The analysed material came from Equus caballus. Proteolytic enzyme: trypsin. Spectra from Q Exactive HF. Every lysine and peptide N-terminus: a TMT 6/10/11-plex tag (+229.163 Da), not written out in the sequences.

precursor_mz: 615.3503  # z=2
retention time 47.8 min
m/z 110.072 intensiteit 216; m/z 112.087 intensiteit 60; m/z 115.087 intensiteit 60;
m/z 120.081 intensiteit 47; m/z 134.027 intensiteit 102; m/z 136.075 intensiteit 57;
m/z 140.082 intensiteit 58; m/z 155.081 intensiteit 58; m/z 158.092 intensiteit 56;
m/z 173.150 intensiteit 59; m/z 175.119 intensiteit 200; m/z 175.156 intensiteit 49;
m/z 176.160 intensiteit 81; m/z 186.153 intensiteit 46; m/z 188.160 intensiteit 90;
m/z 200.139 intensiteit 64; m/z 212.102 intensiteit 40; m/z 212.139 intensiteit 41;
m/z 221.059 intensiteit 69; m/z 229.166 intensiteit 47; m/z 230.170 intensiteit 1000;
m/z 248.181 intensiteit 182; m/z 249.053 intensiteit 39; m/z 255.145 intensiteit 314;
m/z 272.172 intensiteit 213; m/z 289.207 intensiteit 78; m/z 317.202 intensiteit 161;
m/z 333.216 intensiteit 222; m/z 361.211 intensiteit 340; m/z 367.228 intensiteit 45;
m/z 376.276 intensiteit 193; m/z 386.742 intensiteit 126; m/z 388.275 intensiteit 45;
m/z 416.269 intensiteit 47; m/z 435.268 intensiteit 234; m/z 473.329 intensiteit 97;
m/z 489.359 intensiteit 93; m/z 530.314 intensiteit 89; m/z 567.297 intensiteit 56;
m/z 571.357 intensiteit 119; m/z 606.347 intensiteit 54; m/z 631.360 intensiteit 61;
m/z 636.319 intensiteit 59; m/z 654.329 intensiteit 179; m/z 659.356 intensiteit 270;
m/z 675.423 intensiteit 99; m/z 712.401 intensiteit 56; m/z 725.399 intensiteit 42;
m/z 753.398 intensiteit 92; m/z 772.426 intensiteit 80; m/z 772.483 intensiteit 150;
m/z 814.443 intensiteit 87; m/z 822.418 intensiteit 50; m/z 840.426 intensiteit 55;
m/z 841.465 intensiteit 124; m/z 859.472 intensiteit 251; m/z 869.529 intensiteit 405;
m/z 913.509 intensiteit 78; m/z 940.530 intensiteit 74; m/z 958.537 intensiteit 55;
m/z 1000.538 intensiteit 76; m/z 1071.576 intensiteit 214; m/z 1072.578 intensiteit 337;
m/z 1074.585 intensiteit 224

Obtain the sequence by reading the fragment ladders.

A precursor at m/z 615.3503 with charge 2+ means a neutral mass of 1228.686 Da.

y ions, from the C-terminus, starting at water plus a proton (19.018):
y1 175.119: +156.101 = R
y2 272.172: +97.053 = P
y 571.357: +299.185 = unidentified residues
y 814.443: +243.086 = a gap, perhaps D + Q, or E + N, or G + W
y 913.509: +99.066 = V
The whole peptide (MH+) lies 316.18 above the last y ion, matching S with the terminal +229.16

b-ion series, N-terminus onward, starting at 1.007 (a proton):
b1 317.202: +316.195 = S with the terminal +229.16
b2 416.269: +99.067 = V
b3 530.314: +114.045 = N
b4 659.356: +129.042 = E
b6 859.472: +200.116 = a gap, perhaps L/I + S, or T + V
b7 958.537: +99.065 = V
Interval from the last b ion to the full peptide (MH+ less H2O): 253.15 = a gap, perhaps P + R

Reading, N- to C-terminus: SVNE<gap 200.116>VPR (unresolved stretches are given as masses).

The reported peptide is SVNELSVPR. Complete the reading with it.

200.116 Da is LS, whose residues add up to 200.116.
Calculated mass 1228.698 Da; observed 1228.686 Da.

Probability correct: 0.99
Peak assignments:
- tag ion, 230.170
- y2-NH3, 255.145
- b4, 659.356
- b6, 859.472
- y2, 272.172
- y1, 175.119
- b1, 317.202
- b6-H2O, 841.465
- y5, 571.357
- b3, 530.314
- y7, 814.443
- a1, 289.207
- y8, 913.509
- b7-H2O, 940.530
- a4, 631.360
- Imm-R-NH3, 112.087
- y1-NH3, 158.092
- b7, 958.537
- prec-H2O++, 606.347
- b2, 416.269
- a2, 388.275